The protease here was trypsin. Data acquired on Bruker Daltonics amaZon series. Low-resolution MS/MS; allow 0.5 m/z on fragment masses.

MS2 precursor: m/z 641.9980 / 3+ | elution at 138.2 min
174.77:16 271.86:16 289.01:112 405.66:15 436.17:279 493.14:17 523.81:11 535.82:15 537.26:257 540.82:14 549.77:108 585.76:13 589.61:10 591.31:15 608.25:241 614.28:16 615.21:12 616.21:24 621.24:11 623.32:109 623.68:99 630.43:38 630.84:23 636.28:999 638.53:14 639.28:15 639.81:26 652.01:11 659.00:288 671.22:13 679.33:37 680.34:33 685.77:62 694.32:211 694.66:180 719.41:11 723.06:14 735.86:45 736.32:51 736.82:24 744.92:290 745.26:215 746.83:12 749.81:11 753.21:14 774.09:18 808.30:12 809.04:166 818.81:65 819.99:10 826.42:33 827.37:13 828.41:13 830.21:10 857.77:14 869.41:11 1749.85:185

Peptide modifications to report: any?
No.

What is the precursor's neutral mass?
1922.972 Da [(m/z − 1.00728) × 3].

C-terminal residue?
Arginine [R].

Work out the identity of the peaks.
ion	m/z
y2	289.01
y3	436.17
y4	537.26
y5	608.25
y6	679.33
y7	826.42
b10^2	549.77
b11^2	623.32
b12^2	659.00
b13^2	694.32
b14^2	744.92
b16	1749.85
b14-18^2	735.86
precursor-18^3	636.28
y7 isotope	827.37

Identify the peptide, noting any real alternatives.
AVTREEVAELFAATFNR 99%

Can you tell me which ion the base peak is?
mz=636.28; ion=precursor-18^3; description=the whole peptide after loss of water

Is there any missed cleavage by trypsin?
1 missed, following R4.

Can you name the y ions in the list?
y2, y3, y4, y5, y6 and y7.